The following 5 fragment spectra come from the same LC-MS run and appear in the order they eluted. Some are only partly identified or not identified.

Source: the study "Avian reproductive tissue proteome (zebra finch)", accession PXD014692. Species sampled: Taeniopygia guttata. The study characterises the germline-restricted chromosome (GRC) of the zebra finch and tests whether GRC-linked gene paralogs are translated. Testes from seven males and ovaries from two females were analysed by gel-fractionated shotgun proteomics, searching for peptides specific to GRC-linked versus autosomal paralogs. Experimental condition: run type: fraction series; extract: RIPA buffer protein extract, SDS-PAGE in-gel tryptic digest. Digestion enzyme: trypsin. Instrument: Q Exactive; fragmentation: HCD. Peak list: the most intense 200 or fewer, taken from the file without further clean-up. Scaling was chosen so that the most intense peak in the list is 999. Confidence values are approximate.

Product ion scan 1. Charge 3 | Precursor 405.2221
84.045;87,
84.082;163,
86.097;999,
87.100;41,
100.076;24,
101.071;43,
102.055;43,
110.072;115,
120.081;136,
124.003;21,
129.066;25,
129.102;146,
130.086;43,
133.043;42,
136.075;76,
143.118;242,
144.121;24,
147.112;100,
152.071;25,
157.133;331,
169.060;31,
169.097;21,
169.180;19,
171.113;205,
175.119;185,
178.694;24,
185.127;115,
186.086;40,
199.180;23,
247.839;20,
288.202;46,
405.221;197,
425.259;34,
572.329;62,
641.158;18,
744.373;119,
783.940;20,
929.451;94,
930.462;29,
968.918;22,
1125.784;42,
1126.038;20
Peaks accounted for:
- Imm-Q-NH3, 84.045
- Imm-L/I, 86.097
- Imm-L/I isotope, 87.100
- Imm-Q, 101.071
- Imm-H, 110.072
- Imm-F, 120.081
- a2, 143.118
- a2 isotope, 144.121
- internal-AL-CO, 157.133
- b2, 171.113
- y1, 175.119
- internal-AL, 185.127
- internal-GQ, 186.086
- y2, 288.202
- y3, 425.259
- y4, 572.329
- y6, 744.373
- y8, 929.451
- y8 isotope, 930.462
Call: VALGQGDFHLR with an M+1 precursor
How sure: high, 99%
Modifications: none
Explained intensity: 72%

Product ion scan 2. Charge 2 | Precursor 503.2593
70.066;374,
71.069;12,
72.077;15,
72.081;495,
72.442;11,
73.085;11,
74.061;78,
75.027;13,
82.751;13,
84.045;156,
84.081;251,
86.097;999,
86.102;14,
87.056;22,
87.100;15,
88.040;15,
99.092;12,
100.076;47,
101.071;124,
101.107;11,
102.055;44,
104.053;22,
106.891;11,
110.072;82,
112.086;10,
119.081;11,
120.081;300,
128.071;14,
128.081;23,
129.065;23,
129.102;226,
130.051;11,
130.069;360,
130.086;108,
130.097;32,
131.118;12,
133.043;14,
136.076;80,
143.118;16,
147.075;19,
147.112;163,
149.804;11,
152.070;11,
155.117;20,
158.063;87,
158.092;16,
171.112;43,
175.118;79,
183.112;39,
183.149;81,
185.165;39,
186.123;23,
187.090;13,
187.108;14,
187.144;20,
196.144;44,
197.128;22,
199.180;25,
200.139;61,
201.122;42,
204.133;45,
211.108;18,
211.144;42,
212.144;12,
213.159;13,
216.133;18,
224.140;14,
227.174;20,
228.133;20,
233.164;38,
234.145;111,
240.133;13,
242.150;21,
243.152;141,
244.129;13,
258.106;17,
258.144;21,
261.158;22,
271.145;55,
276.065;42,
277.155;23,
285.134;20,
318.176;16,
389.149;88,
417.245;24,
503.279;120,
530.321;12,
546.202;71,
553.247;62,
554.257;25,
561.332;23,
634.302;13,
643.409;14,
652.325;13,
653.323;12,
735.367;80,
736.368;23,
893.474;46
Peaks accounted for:
- Imm-K-NH3, 84.081
- Imm-L/I, 86.097
- Imm-L/I isotope, 87.100
- Imm-D, 88.040
- Imm-K, 101.107
- Imm-M, 104.053
- y1-H2O, 129.102
- a1, 130.069
- y1-NH3, 130.086
- Imm-C(cam), 133.043
- y1, 147.112
- b1, 158.063
- y2-H2O, 216.133
- y2, 234.145
- a2, 243.152
- b2, 271.145
- internal-LC[Carbamidomethyl]D, 389.149
- b4, 546.202
- y6, 735.367
- y6 isotope, 736.368
Call: [Delta:H(2)C(2)]-MLC[Carbamidomethyl]DLISK
How sure: low, 55%

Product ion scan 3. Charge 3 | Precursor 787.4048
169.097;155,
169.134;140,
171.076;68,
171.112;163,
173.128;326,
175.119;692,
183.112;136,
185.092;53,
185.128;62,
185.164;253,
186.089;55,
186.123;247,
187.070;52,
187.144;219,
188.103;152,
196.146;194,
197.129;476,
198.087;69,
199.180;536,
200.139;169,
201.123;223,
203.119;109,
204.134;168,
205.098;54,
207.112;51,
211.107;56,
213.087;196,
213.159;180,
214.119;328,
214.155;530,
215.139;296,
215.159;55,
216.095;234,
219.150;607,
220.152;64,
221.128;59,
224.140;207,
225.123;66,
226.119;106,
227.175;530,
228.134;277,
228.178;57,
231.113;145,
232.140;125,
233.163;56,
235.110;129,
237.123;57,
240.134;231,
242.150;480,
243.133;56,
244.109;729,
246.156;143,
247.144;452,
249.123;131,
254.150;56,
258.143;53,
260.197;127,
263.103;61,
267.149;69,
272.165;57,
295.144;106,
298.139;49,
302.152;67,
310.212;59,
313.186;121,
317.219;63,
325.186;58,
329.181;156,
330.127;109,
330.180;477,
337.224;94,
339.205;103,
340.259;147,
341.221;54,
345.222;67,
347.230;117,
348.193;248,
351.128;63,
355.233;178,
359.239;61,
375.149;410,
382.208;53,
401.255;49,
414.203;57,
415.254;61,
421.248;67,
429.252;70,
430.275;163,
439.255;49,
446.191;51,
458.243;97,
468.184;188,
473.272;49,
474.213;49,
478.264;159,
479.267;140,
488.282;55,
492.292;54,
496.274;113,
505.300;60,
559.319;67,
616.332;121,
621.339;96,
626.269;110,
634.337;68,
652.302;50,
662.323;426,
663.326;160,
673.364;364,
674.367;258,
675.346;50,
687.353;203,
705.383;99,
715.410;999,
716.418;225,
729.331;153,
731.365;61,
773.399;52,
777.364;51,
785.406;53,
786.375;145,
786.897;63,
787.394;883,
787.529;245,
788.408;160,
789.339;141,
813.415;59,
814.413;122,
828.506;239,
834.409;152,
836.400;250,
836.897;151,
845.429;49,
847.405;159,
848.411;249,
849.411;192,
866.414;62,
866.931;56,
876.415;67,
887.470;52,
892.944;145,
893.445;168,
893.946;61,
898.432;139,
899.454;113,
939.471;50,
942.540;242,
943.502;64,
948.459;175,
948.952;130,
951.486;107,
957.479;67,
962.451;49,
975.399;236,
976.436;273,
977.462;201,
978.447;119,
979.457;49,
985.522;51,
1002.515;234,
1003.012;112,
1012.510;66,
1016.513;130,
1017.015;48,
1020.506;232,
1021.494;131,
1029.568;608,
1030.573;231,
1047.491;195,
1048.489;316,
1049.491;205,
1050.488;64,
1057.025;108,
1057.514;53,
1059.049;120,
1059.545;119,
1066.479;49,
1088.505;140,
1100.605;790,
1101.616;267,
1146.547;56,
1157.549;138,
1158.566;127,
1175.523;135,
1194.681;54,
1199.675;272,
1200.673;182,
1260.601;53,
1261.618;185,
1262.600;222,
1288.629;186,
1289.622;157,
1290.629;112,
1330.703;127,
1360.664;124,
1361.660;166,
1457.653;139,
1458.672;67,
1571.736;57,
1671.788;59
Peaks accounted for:
- a2, 219.150
- a2 isotope, 220.152
- b2, 247.144
- y2, 260.197
- b3-H2O, 330.180
- y3, 347.230
- b3, 348.193
- b4-H2O, 429.252
- y5, 505.300
- y6-H2O, 616.332
- y6, 634.337
- y7-H2O, 687.353
- y7, 705.383
- y13++, 729.331
- y14-NH3++, 777.364
- y8, 834.409
- y15++, 836.400
- y15++ isotope, 836.897
- y16++, 892.944
- y16++ isotope, 893.445
- y16++ 2nd isotope, 893.946
- b9-NH3, 942.540
- y17-NH3++, 948.459
- y17-NH3++ isotope, 948.952
- y9, 1020.506
- y19++, 1057.025
- y10, 1157.549
- y13, 1457.653
- y15, 1671.788
Call: VFTVQLTLGDQHWEAEGTSIK with an M+1 precursor
How sure: high, 99%
Modifications: none
Explained intensity: 16%

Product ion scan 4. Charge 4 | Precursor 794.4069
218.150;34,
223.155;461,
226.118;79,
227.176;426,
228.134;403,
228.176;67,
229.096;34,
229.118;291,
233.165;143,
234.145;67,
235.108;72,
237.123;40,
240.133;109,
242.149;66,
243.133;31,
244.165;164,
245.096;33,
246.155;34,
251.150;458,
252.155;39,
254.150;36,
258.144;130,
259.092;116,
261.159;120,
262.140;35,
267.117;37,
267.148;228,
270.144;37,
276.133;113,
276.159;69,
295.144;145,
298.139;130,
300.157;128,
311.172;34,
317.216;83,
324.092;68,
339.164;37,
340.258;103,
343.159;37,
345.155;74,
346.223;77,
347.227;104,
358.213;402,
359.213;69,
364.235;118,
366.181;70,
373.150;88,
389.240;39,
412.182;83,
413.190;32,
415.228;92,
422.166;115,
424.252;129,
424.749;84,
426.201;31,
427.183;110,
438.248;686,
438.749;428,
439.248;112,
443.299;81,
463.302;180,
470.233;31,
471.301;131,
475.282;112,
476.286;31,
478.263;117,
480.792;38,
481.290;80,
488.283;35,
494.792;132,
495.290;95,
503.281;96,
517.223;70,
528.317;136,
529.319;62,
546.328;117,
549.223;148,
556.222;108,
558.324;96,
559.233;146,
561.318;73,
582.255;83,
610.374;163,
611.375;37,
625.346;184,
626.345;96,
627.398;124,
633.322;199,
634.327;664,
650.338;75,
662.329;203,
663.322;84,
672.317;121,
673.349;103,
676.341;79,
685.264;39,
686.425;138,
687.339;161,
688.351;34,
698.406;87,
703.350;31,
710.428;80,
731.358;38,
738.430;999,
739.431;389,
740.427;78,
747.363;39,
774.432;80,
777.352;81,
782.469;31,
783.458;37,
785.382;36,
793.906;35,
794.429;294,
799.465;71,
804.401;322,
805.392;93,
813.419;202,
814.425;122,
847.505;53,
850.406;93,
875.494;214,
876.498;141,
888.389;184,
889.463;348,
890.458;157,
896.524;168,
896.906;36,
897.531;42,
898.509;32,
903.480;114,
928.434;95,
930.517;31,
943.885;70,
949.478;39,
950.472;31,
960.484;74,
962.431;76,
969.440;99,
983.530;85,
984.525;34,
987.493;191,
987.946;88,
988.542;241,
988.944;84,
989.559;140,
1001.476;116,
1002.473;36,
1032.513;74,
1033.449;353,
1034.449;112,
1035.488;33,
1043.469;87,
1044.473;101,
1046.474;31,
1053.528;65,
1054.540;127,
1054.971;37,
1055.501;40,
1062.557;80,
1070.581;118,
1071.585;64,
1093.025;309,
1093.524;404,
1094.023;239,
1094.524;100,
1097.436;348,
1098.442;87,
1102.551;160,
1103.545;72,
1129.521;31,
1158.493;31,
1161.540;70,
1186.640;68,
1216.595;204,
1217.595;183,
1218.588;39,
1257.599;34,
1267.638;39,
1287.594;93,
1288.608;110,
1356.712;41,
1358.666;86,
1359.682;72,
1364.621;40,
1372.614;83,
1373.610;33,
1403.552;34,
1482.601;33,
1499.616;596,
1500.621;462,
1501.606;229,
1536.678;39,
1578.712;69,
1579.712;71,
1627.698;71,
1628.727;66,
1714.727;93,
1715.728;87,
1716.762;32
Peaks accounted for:
- a2, 223.155
- b2, 251.150
- b2 isotope, 252.155
- y2-H2O, 258.144
- y2, 276.159
- b3-H2O, 346.223
- internal-PLF, 358.213
- internal-PLF isotope, 359.213
- b3, 364.235
- y3, 389.240
- internal-FQH, 413.190
- b7++, 438.248
- b7++ isotope, 438.749
- b7++ 2nd isotope, 439.248
- b4, 463.302
- internal-FLSK, 476.286
- internal-IVFQ, 488.283
- b8++, 494.792
- b8++ isotope, 495.290
- y4, 503.281
- b5, 610.374
- b5 isotope, 611.375
- y5-NH3, 633.322
- y5-NH3 isotope, 634.327
- internal-PLFLSK, 686.425
- b6, 738.430
- b6 isotope, 739.431
- p++++, 793.906
- y6, 813.419
- y6 isotope, 814.425
- b7, 875.494
- b7 isotope, 876.498
- y7, 928.434
- y16++, 987.946
- y17-H2O++, 1035.488
- y8, 1043.469
- y17++, 1044.473
- y18++, 1093.025
- y18++ isotope, 1093.524
- y18++ 2nd isotope, 1094.023
- y18++ 3rd isotope, 1094.524
- y9, 1158.493
- y12-NH3, 1482.601
- y12, 1499.616
- y12 isotope, 1500.621
- y13, 1627.698
- y14, 1714.727
- y14 isotope, 1715.728
Call: HIIVFQHIPLFLSKPDEDDDYFNLEK with an M+2 precursor
How sure: high, 99%
Modifications: none
Explained intensity: 40%

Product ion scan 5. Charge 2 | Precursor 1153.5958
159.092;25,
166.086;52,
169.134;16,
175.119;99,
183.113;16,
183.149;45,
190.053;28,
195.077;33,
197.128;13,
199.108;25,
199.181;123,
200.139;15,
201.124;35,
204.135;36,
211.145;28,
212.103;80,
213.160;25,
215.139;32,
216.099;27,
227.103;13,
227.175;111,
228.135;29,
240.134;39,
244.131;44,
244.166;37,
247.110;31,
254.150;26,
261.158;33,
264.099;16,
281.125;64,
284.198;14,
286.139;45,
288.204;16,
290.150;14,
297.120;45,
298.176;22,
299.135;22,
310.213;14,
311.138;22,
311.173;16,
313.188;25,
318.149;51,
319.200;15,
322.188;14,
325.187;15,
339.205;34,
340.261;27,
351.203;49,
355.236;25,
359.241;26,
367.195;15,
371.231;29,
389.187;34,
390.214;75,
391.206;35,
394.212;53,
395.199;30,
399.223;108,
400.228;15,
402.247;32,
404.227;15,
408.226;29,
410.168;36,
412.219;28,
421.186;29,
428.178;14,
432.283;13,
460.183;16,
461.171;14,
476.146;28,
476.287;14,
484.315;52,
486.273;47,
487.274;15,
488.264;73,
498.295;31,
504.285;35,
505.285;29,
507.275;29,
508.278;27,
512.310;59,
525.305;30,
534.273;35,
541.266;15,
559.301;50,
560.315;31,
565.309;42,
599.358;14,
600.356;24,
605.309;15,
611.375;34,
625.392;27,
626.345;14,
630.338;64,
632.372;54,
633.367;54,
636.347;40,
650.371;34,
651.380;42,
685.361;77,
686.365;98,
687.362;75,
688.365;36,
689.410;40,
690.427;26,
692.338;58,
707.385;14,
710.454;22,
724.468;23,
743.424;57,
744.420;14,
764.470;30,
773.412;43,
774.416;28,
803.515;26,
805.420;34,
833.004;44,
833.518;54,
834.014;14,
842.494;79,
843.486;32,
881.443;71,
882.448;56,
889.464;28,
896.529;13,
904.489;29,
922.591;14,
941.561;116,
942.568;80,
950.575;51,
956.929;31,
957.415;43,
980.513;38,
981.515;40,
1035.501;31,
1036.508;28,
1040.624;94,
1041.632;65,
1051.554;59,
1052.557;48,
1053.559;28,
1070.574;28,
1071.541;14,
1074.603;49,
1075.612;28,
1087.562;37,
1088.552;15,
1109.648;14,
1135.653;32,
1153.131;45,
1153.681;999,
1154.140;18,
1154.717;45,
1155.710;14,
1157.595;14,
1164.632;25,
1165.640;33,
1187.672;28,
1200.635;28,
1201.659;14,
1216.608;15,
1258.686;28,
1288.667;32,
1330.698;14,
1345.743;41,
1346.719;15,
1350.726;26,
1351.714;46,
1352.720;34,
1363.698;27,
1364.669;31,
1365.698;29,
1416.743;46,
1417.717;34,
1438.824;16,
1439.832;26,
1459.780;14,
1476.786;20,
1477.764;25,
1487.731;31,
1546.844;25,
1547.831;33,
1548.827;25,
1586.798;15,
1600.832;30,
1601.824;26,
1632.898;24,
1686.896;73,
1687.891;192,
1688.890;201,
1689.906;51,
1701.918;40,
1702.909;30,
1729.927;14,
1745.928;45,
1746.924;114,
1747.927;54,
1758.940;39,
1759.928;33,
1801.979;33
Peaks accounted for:
- y2-NH3, 244.131
- y2, 261.158
- y3, 421.186
- y4, 534.273
- y5, 605.309
- y6, 692.338
- y7, 805.420
- y8, 904.489
- y10, 1074.603
- y10 isotope, 1075.612
- y11, 1187.672
- y13, 1345.743
- y16, 1632.898
- b17, 1701.918
- b17 isotope, 1702.909
- y17-NH3, 1729.927
- y17, 1746.924
- y17 isotope, 1747.927
Call: ETQ[Deamidated]SINSSLSALGLVISALC[Carbamidomethyl]NK
How sure: low, 55%
Also possible: ETQSINSSLSALGLVISALC[Carbamidomethyl]NK with an M+1 precursor, very low, 15%; ETQSIN[Deamidated]SSLSALGLVISALC[Carbamidomethyl]NK, very low, 15%
Either deamidation, or the instrument picked a heavier isotope.